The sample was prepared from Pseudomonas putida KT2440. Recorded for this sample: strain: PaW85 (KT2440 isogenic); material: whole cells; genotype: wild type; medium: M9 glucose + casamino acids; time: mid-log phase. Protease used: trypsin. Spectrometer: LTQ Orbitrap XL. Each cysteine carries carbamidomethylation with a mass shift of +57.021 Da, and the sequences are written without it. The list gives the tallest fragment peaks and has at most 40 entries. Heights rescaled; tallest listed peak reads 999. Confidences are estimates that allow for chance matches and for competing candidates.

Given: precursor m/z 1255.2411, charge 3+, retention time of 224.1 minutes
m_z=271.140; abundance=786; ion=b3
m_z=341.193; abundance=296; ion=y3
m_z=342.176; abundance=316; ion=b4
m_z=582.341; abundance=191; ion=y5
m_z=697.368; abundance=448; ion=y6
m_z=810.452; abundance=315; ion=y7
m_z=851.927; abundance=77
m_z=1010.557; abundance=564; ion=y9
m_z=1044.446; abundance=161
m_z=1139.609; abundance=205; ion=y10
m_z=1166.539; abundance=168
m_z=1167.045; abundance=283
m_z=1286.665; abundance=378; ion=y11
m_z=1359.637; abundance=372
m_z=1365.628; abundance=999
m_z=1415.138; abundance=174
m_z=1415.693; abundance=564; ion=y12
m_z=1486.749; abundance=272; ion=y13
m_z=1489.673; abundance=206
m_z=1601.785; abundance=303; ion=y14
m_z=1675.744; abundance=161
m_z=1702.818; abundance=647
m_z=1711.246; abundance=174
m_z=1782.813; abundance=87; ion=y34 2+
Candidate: AQAAADEQM(ox)QGETVSGAGDEISDAEFESLLDQLHGK
Probability correct: 90%
Calculated mass: 3762.6803 Da | Bonds covered: 13 of 35 | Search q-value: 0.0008 | Protein match: Chemotaxis protein CheA (IR015_05075, A0AAW4BWY7) | Location: 173-208 | Observed mass: 3762.701 Da